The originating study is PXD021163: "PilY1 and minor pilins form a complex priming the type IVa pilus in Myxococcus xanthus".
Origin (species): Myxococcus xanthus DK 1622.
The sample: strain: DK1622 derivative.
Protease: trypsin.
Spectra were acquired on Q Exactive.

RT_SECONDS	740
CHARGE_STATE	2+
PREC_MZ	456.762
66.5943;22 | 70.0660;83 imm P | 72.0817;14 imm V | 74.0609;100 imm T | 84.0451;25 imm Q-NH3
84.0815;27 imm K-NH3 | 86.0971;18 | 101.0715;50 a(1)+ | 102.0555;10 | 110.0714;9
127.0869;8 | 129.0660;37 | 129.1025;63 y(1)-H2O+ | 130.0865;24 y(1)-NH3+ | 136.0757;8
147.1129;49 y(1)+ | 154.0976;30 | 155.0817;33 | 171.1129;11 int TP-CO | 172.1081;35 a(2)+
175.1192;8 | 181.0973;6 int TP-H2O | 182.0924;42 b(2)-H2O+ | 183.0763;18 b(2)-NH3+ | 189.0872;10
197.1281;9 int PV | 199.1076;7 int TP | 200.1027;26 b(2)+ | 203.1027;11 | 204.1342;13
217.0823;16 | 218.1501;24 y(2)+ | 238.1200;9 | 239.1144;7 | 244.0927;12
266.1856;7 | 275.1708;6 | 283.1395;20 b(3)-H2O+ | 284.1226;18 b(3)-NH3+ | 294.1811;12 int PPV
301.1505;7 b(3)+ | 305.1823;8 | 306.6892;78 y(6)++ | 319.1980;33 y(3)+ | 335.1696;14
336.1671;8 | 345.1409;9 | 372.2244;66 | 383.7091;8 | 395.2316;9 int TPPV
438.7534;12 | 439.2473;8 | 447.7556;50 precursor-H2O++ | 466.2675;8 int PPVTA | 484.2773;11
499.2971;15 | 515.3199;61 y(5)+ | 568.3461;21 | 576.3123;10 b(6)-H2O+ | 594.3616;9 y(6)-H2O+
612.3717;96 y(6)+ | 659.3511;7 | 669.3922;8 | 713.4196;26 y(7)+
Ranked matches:
  QATPPVTAK - 99%
Modified residues: none; Chemical formula: C40H69N11O13; Monoisotopic mass: 911.5076 Da; Cleavages seen: 6 of 8; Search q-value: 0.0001; Species: Myxococcus xanthus; Neutral mass: 911.509 Da
Likely also present: GADTPVPAGK, 2+, precursor 456.74. Ions: b(2)+ (129.07) | y(2)+ (204.13) | b(3)+ (244.09) | y(3)+ (275.17) | b(4)+ (345.14) | y(4)+ (372.22) | y(6)+ (568.35) | y(7)+ (669.39)